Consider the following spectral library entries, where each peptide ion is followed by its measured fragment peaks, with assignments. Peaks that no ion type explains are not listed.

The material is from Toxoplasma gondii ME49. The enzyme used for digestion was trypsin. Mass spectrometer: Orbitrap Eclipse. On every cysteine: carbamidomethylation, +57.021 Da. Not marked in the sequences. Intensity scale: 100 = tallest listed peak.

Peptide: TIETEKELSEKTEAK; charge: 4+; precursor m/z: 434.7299
102.055 11 imm(E)
129.102 57 y(1)-H2O
130.086 13 y(1)-NH3
147.113 15 y(1)
187.144 100 a(2)
197.129 4 b(2)-H2O
200.140 5 y(2)-H2O
203.103 10 int. ET-CO
213.087 8 int. ET-H2O
215.139 22 b(2)
218.150 30 y(2)
231.098 10 int. ET
240.135 18 int. EK-H2O
243.134 7 int. IE
258.146 4 int. EK
329.184 6 y(3)-H2O
347.194 5 y(3)
396.711 6 y(7)^2
430.231 5 b(11)^3
448.243 22 y(4)
464.914 5 y(12)^3
488.238 5 int. ETEK
576.339 14 y(5)
581.824 12 y(10)^2
637.337 4 y(11)-H2O^2
687.369 4 y(6)-H2O
688.354 8 y(6)-NH3
696.871 12 y(12)^2
705.383 8 y(6)
752.385 6 y(13)-H2O^2
761.391 7 y(13)^2
792.417 18 y(7)
905.501 12 y(8)
1016.535 6 y(9)-H2O
1034.543 12 y(9)
Probability: 99%

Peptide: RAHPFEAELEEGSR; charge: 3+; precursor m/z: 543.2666
102.055 7 imm(E)
110.071 16 imm(H)
175.119 21 y(1)
245.129 13 y(2)-NH3
319.171 17 y(3)
337.208 17 a(3)
347.192 11 b(3)-H2O
365.205 100 b(3)
369.688 48 b(6)^2
374.171 14 int. PFE
405.208 40 b(7)^2
448.216 33 y(4)
469.731 26 b(8)^2
577.260 64 y(5)
609.323 11 b(5)
690.344 58 y(6)
738.368 26 b(6)
819.388 31 y(7)
890.419 49 y(8)
938.450 28 b(8)
1019.465 47 y(9)
Probability: 99%

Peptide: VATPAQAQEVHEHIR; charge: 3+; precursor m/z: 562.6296
102.055 17 imm(E)
110.071 19 imm(H)
143.117 20 a(2)
171.112 41 b(2)
175.118 60 y(1)
288.204 11 y(2)
297.155 23 int. PAQ
346.184 15 y(5)^2
395.715 14 y(6)^2
425.262 18 y(3)
472.244 42 y(12)^3
554.303 21 y(4)
559.787 18 y(9)^2
566.785 13 b(11)^2
614.808 15 y(10)-H2O^2
615.303 36 y(10)-NH3^2
623.817 33 y(10)^2
659.335 58 y(11)^2
691.361 39 y(5)
707.859 100 y(12)^2
758.390 20 y(13)^2
790.424 15 y(6)
919.465 21 y(7)
1047.527 26 y(8)
1118.559 39 y(9)
Probability: 99%

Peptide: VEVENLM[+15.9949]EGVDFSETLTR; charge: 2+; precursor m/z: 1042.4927
175.119 21 y(1)
201.123 46 a(2)
229.118 100 b(2)
276.166 17 y(2)
328.187 21 b(3)
343.161 17 int. VEN
490.301 21 y(4)
554.249 17 b(5)-NH3
619.345 11 y(5)
684.357 15 b(6)
853.441 54 y(7)
968.468 49 y(8)
1067.538 13 y(9)
1124.558 58 y(10)
1253.602 40 y(11)
Probability: 99%

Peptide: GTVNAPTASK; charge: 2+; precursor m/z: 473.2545
84.080 6 imm(K-NH3)
129.102 13 y(1)-H2O
130.085 6 y(1)-NH3
131.081 22 a(2)
141.065 8 b(2)-H2O
147.112 11 y(1)
159.076 18 b(2)
173.128 10 int. TV-CO
186.123 3 int. VN-CO
199.107 3 int. PT
201.123 3 int. TV
214.118 16 int. VN
216.135 4 y(2)-H2O
234.144 12 y(2)
240.134 28 b(3)-H2O
252.136 7 int. APT-H2O
258.144 3 b(3)
270.145 8 int. APT
285.156 4 int. VNA
305.182 14 y(3)
354.176 3 b(4)-H2O
355.160 3 b(4)-NH3
357.177 6 int. PTAS
385.706 3 y(8)-NH3^2
406.229 8 y(4)
443.223 4 b(5)
485.272 10 y(5)-H2O
503.282 92 y(5)
556.310 6 y(6)-H2O
574.319 52 y(6)
670.357 3 y(7)-H2O
671.335 22 y(7)-NH3
688.362 100 y(7)
770.404 7 y(8)-NH3
787.430 33 y(8)
Probability: 99%